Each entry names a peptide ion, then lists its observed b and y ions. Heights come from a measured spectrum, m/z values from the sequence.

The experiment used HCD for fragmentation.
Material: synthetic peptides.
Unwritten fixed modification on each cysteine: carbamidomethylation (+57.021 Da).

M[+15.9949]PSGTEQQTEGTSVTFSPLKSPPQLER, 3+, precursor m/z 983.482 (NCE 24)
175.119  1389 = y1
245.095  4265 = b2
332.127  1583 = b3
477.772  819 = y8++
490.197  1109 = b5
582.840  3015 = y10++
619.239  1715 = b6
626.356  2529 = y11++
739.410  3335 = y6
747.298  851 = b7
750.414  2864 = y13++
826.442  4785 = y7
843.465  2139 = y15++
875.356  892 = b8
893.989  929 = y16++
922.499  8008 = y17++
954.537  748 = y8
987.021  6079 = y18++
1037.544  10000 = y19++
1101.574  8076 = y20++
1105.518  910 = b21++
1164.674  3528 = y10
1165.603  5513 = y21++
1230.124  4038 = y22++
1251.706  1027 = y11
1280.648  1863 = y23++
1309.159  7256 = y24++
1352.675  3484 = y25++
1387.663  933 = b26++
1398.774  1138 = y12
1401.201  1857 = y26++
1499.822  997 = y13
1784.764  748 = b17

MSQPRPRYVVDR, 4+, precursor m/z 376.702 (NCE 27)
175.119  597 = y1
290.146  45 = y2
386.556  542 = y9+++
389.214  122 = y3
429.242  388 = y10+++
452.754  233 = y7++
458.253  10000 = y11+++
488.283  59 = y4
651.346  128 = y5

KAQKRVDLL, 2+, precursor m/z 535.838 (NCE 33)
132.102  854 = y1
200.139  812 = b2
245.186  933 = y2
413.748  6978 = b7++
436.272  878 = y7++
456.293  2268 = b4
470.290  3940 = b8++
471.790  1536 = y8++
612.394  486 = b5
615.382  1201 = y5
743.477  2876 = y6
826.489  1246 = b7
871.536  5708 = y7
939.573  733 = b8
942.573  10000 = y8

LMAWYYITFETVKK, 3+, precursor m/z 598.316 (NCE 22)
147.113  134 = y1
245.132  1819 = b2
275.208  59 = y2
316.169  352 = b3
374.276  33 = y3
376.221  34 = y6++
426.745  125 = y7++
475.324  94 = y4
483.287  62 = y8++
502.248  83 = b4
564.819  178 = y9++
604.366  115 = y5
646.350  820 = y10++
665.312  86 = b5
739.390  1400 = y11++
751.435  249 = y6
774.909  10000 = y12++
828.375  161 = b6
840.429  2079 = y13++
852.483  514 = y7
941.459  29 = b7
965.567  216 = y8
1128.630  236 = y9
1291.693  190 = y10

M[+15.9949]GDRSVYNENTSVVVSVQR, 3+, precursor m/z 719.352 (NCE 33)
175.119  1682 = y1
303.178  349 = y2
402.246  885 = y3
470.203  898 = b8++
476.192  415 = b4
489.278  4673 = y4
534.724  1241 = b9++
563.224  378 = b5
588.346  6211 = y5
591.746  581 = b10++
642.270  1201 = b11++
662.293  2588 = b6
685.786  246 = b12++
687.415  10000 = y6
786.483  4043 = y7
825.356  2688 = b7
873.515  4600 = y8
939.399  2179 = b8
974.563  1576 = y9
1068.442  2130 = b9
1088.606  765 = y10
1182.484  477 = b10

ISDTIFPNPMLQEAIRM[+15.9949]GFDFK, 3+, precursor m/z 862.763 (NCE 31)
147.113  919 = y1
201.123  1377 = b2
294.181  2507 = y2
316.150  814 = b3
417.198  3745 = b4
530.282  637 = b5
613.298  367 = y5
677.350  418 = b6
849.921  3567 = y14++
906.942  984 = y15++
916.435  627 = y7
955.469  10000 = y16++
1029.003  8394 = y17++
1029.519  7510 = y8
1085.545  804 = y18++
1100.556  565 = y9
1136.069  537 = y19++
1193.582  1185 = y20++
1229.598  390 = y10
1229.623  390 = b11
1237.098  771 = y21++
1357.657  508 = y11
1698.834  426 = y14

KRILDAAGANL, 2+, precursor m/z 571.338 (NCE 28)
132.102  922 = y1
246.145  6382 = y2
285.203  381 = b2
313.703  85 = b5++
317.182  602 = y3
349.221  282 = b6++
374.203  681 = y4
384.740  1103 = b7++
398.287  235 = b3
413.251  2269 = b8++
445.241  391 = y5
448.769  4883 = b9++
505.791  10000 = b10++
511.371  1160 = b4
516.278  474 = y6
626.398  2881 = b5
631.305  91 = y7
697.436  1670 = b6
768.473  3616 = b7
825.494  2566 = b8
896.531  7163 = b9
1010.574  1339 = b10
1013.574  235 = y10

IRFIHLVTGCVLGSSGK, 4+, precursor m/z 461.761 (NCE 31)
147.113  1407 = y1
204.134  1372 = y2
274.656  465 = y6++
291.166  1710 = y3
334.206  2118 = b5++
378.198  1484 = y4
390.748  4048 = b6++
435.220  10000 = y5
440.282  2358 = b7++
490.806  1641 = b8++
519.316  2335 = b9++
530.345  582 = b4
548.304  4197 = y6
599.332  3508 = b10++
647.372  260 = y7
648.866  492 = b11++
667.404  1775 = b5
780.488  1121 = b6
879.556  1415 = b7
1037.625  299 = b9

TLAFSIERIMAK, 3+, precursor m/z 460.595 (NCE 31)
147.113  1641 = y1
215.139  3152 = b2
218.150  1418 = y2
286.176  365 = b3
309.691  56 = y5++
349.190  431 = y3
374.213  75 = y6++
430.755  482 = y7++
462.274  208 = y4
474.271  2484 = y8++
547.805  4263 = y9++
583.324  10000 = y10++
618.376  619 = y5
639.866  933 = y11++
747.418  1379 = y6
860.502  1206 = y7
947.534  4326 = y8
1094.603  368 = y9

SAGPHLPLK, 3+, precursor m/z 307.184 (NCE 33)
147.113  10000 = y1
159.076  2495 = b2
260.197  3032 = y2
304.200  1315 = y5++
352.726  1097 = y6++
357.250  9048 = y3
381.237  966 = y7++
450.210  1298 = b5
470.334  2434 = y4
607.393  1257 = y5